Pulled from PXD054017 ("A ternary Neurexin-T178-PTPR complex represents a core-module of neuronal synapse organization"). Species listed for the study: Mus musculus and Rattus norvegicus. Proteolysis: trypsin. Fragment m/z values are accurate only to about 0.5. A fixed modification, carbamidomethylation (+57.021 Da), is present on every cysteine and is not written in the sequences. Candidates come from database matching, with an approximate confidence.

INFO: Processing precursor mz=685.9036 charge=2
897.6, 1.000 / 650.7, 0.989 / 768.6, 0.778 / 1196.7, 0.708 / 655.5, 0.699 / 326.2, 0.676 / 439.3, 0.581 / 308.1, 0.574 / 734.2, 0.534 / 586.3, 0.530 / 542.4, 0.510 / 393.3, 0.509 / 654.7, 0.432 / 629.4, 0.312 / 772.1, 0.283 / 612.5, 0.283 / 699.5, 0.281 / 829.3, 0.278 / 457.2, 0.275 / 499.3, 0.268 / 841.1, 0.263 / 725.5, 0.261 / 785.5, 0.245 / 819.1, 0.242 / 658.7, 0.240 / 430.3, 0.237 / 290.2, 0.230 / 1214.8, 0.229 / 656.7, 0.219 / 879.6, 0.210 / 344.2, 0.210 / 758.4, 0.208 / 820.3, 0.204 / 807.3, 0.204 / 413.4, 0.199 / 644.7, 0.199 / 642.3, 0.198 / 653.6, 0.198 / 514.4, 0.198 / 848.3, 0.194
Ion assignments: b3-H2O = 326.2, b3 = 344.2, y6 2+ = 393.3, y3-NH3 = 413.4, y3 = 430.3, b4-H2O = 439.3, b4 = 457.2, y8 2+ = 514.4, y4-NH3 = 542.4, b5 = 586.3, b6 = 699.5, y6 = 785.5, b10 = 1196.7
Putative peptide: [+27.9949]-LTTLELLEVRR
Confidence in the match: 0.85
Modifications: formylation on the N-terminus | Theoretical neutral mass: 1369.7929 Da | Error: -0.2 ppm | Intensity explained: 35% | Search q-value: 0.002 | Stretches of unproven order: L1-T3, L7-E8, V9-R10